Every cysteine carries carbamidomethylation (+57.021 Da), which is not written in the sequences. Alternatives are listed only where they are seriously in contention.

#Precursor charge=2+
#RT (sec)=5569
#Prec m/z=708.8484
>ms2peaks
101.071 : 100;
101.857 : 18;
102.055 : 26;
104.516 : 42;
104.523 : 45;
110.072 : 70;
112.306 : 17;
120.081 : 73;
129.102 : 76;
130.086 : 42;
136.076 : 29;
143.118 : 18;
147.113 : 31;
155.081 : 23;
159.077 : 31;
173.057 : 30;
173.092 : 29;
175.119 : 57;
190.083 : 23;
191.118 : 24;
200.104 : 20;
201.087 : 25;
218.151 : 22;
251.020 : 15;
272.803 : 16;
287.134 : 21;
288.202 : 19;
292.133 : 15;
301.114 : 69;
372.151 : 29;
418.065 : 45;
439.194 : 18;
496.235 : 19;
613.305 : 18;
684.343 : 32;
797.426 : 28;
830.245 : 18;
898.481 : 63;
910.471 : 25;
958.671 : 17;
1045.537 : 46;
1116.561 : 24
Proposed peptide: DGQAFTLATHAER (prob. 0.99)
PTMs: none
Chemical formula: C60H93N19O21
Precursor mass error: +2.0 ppm
Intensity explained: 48%
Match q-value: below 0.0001
Taxon: Bordetella bronchiseptica
Observed mass: 1415.682 Da
Order taken from the database: D1-G2, T9-E12
Marked peaks:
Q immonium 101.071
E immonium 102.055
H immonium 110.072
F immonium 120.081
b2 173.057
y1 175.119
y2-NH3 287.134
b3 301.114
b4 372.151
int THAE 439.194
y5 613.305
y6 684.343
y7 797.426
y8 898.481
y9 1045.537

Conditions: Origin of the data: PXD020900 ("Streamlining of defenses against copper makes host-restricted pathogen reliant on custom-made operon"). Sample: Bordetella bronchiseptica. Proteolysis was carried out with trypsin. Mass spectrometer: Q Exactive.